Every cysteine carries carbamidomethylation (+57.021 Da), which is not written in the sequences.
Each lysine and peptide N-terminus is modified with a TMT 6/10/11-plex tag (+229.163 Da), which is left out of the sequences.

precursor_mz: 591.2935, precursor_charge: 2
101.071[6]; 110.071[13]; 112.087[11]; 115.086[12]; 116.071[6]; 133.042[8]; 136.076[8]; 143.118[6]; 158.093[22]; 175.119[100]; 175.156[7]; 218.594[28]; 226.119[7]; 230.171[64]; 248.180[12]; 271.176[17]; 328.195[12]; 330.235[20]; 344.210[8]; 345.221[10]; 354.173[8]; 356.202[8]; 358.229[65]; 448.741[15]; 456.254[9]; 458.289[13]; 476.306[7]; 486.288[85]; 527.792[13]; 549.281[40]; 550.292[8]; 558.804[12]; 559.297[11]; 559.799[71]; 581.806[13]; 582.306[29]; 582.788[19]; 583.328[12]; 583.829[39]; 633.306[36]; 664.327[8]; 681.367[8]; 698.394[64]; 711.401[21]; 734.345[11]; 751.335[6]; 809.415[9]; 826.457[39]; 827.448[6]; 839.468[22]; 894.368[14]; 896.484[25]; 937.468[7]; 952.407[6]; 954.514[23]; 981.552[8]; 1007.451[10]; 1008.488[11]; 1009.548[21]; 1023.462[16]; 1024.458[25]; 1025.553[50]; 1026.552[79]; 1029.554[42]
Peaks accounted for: {"112.087": "Imm-R-NH3", "133.042": "Imm-C(cam)", "158.093": "y1-NH3", "175.119": "y1", "271.176": "y2-NH3", "344.210": "b1", "549.281": "y4", "582.788": "precursor-NH3++", "633.306": "b4", "734.345": "b5", "751.335": "y6", "894.368": "b6", "1007.451": "b7"}
Putative peptide: NSSDTCLR 99%
Formula: C43[13C]4H81N14[15N]O18S | Precursor mass error: +1.3 ppm | Cleavages seen: 6 of 7 | From protein: TBC domain-containing protein (Tbc1d22b, A6JJV3) | Observed mass: 1180.572 Da | Order not fixed by the main ion series: S3-D4

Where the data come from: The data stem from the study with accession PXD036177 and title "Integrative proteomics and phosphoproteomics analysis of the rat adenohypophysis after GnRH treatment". The sample was taken from Rattus norvegicus. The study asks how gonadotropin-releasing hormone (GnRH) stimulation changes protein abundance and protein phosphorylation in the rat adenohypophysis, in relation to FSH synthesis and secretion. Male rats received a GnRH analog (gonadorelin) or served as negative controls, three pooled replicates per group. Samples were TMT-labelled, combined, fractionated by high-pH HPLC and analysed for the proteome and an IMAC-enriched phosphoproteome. Experimental condition: material: adenohypophysis; multiplexed conditions: negative control and GnRH (gonadorelin) treated. Digest: trypsin. Which instrument and fragmentation? Q Exactive HF and HCD.